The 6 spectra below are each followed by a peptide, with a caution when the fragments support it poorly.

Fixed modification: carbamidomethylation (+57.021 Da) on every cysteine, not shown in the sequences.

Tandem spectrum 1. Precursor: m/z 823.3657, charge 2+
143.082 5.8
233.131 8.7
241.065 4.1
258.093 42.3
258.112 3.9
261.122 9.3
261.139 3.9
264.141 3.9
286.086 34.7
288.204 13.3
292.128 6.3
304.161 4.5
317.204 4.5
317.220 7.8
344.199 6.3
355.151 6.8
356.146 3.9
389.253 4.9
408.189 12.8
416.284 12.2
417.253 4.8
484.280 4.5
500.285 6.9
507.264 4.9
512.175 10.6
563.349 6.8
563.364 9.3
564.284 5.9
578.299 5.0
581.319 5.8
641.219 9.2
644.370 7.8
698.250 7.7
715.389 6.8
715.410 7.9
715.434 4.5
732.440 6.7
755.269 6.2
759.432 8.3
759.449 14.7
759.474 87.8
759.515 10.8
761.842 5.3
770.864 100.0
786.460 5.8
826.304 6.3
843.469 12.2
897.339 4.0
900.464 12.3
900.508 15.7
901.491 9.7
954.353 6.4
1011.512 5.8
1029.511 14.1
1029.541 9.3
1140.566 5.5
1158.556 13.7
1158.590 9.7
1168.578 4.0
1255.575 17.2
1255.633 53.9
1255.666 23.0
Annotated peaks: none
Interpretation: unknown
Precursor neutral mass: 1644.717 Da

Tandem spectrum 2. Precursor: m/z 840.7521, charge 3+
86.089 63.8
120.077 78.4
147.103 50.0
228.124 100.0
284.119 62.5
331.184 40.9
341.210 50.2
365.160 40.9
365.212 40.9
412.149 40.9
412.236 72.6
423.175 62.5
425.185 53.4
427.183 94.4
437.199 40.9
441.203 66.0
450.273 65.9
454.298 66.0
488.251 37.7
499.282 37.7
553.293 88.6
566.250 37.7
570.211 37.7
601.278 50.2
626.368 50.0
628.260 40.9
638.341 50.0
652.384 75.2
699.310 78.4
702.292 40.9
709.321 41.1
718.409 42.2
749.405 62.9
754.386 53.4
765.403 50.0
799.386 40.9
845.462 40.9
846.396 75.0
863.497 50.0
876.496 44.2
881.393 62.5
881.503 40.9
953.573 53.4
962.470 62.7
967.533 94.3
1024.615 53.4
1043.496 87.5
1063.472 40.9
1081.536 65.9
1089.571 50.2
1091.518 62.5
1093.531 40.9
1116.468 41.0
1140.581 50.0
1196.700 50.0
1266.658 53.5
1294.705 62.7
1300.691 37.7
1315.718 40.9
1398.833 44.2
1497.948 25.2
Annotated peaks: none
Interpretation: unassigned
Precursor neutral mass: 2519.234 Da

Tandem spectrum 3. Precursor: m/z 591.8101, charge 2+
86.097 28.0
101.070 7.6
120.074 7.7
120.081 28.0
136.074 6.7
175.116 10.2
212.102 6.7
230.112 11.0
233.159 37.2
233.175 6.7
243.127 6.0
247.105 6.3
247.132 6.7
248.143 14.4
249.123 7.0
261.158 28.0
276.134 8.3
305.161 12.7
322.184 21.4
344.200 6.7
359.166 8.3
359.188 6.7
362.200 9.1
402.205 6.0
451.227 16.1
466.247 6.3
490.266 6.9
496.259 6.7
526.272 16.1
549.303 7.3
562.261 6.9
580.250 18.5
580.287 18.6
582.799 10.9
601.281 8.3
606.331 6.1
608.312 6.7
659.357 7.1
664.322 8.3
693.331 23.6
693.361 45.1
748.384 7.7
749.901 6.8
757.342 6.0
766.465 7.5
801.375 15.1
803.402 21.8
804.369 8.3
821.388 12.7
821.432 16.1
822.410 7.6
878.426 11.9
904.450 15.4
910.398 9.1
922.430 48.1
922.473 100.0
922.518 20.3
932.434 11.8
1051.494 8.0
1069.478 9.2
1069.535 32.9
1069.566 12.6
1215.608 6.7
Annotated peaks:
175.116  y1
322.184  y2
451.227  y3
693.361  y5
922.473  y7
1069.535  y8
261.158  b2
490.266  b4
305.161  y2-NH3
562.261  y4-H2O
803.402  y6-H2O
402.205  y6-H2O²⁺
904.450  y7-H2O
526.272  y8-H2O²⁺
344.200  b3-H2O
582.799  parent-H2O²⁺
212.102  int(TQ-H2O)
230.112  int(TQ)
249.123  int(FT)
86.097  immonium L/I
101.070  immonium Q
120.081  immonium F
Interpretation: IFTQLEEFR
Confidence: strong
PTMs: none | Molecular formula: C55H83N13O16 | Precursor neutral mass: 1181.606 Da

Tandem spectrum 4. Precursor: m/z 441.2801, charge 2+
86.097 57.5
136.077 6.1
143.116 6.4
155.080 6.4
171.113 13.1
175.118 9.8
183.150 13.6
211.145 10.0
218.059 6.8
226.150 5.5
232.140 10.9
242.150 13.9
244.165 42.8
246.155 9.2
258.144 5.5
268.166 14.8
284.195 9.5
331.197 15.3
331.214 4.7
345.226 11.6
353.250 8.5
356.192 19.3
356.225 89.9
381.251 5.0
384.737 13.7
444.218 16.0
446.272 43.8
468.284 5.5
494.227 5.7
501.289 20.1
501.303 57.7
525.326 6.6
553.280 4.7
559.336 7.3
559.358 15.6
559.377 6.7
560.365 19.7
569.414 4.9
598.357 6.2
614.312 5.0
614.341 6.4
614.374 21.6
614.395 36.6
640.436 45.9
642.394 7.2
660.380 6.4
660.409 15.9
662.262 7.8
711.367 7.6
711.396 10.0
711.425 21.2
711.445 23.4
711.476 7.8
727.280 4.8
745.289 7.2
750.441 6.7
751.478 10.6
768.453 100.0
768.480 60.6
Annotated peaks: none
Interpretation: unknown
Precursor neutral mass: 880.546 Da

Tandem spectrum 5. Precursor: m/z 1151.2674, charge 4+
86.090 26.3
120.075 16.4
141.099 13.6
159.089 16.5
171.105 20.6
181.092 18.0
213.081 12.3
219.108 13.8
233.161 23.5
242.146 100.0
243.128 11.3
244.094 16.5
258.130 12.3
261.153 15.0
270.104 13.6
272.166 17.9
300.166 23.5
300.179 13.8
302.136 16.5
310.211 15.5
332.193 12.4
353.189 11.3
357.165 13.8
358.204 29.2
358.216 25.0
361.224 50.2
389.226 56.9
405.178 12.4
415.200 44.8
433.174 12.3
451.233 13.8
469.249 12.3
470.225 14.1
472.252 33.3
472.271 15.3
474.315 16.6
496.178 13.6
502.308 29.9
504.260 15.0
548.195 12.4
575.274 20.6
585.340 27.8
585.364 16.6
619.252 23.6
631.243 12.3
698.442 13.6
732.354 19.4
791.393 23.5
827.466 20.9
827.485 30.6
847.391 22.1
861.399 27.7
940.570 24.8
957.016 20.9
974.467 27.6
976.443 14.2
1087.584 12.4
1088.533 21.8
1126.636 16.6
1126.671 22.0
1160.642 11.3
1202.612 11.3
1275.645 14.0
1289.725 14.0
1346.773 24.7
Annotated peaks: none
Interpretation: unassigned
Precursor neutral mass: 4601.040 Da

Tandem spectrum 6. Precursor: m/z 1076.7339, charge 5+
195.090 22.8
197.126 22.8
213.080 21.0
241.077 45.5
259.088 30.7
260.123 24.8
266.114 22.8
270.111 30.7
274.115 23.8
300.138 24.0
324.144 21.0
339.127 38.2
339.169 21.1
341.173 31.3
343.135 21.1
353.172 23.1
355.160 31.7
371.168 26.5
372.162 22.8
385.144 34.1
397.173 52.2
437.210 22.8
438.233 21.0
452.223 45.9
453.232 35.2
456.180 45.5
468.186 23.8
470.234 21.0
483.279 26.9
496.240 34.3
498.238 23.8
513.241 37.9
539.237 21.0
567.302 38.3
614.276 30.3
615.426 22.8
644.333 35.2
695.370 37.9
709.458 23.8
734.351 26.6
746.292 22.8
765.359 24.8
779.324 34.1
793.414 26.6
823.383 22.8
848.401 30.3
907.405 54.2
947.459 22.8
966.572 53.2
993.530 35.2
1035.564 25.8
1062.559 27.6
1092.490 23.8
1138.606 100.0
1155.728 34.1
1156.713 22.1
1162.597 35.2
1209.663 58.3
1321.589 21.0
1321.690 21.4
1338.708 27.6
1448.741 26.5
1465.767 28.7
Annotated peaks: none
Interpretation: no reliable match
Precursor neutral mass: 5378.633 Da

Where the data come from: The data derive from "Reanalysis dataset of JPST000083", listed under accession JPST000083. Organism: Homo sapiens. Deep proteome profiling of a human induced pluripotent stem cell line by single-shot LC-MS/MS on a two-meter monolithic silica C18 capillary column without prefractionation. there are no experimental groups. Proteolysis: trypsin. The mass spectrometer used for acquisition was TripleTOF 5600.